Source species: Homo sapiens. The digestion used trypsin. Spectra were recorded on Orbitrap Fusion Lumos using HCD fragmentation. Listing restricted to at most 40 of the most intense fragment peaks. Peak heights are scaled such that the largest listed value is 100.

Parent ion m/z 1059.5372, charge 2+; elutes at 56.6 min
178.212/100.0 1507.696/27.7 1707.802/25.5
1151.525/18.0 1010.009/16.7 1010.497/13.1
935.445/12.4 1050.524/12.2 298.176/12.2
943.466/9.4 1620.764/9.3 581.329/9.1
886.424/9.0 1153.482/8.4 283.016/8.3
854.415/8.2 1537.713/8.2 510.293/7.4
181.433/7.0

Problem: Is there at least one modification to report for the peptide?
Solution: Yes, the peptide bears a diglycine remnant of ubiquitin on K8 and carbamidomethylation on C12.

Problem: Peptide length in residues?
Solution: Number of residues: 18.

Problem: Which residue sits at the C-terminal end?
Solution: K, that is, lysine.

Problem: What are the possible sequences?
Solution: VPTISINK(gg)TDGC(cam)HAYLSK
Estimated confidence: 0.99
Not ruled out: none

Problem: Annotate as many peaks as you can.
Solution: {"y12": 1507.696, "y14": 1707.802, "y10": 1151.525, "y17^2+": 1010.009, "y8": 935.445, "prec-H2O^2+": 1050.524, "b3": 298.176, "y13": 1620.764, "y5": 581.329, "b15^2+": 886.424, "y14^2+": 854.415, "b13": 1537.713, "y4": 510.293}

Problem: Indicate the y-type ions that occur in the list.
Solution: y4, y5, y8, y10, y12, y13, y14 and y17.